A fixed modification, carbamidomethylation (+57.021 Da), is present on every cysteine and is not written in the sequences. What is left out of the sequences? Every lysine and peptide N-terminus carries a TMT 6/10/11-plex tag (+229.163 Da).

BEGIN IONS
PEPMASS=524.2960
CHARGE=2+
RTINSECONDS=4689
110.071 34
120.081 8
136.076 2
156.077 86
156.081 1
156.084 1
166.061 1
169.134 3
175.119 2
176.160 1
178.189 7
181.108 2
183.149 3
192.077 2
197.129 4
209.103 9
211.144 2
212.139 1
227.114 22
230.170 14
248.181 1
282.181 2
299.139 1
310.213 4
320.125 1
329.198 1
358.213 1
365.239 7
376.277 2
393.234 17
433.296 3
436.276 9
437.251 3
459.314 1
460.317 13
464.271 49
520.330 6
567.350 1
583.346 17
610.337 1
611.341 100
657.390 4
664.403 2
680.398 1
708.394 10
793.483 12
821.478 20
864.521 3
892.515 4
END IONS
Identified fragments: 156.077 is y1+, 227.114 is y2+, 437.251 is y4+, 393.234 is b1+, 464.271 is b2+, 611.341 is b3+, 708.394 is b4+, 821.478 is b5+, 892.515 is b6+, 209.103 is y2-H2O+, 365.239 is a1+, 436.276 is a2+, 583.346 is a3+, 680.398 is a4+, 793.483 is a5+, 864.521 is a6+, 183.149 is int. PL-CO, 211.144 is int. PL, 282.181 is int. PLA, 358.213 is int. FPL, 110.071 is imm(H), 120.081 is imm(F), 136.076 is imm(Y), 230.170 is intact tag
ID: YAFPLAH - high, 98%
Chemical formula: C49[13C]4H75N10[15N]O11
Explained intensity: 87%
Bond coverage: 6 of 6
Species: Homo sapiens
Precursor neutral mass: 1046.577 Da
Cleavage: one end was not made by the enzyme
Stretches of unproven order: none

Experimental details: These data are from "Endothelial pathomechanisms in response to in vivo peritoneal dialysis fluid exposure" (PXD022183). The biological material was derived from Homo sapiens. Protease: trypsin. The measurements used Q Exactive as the mass spectrometer and HCD for fragmentation.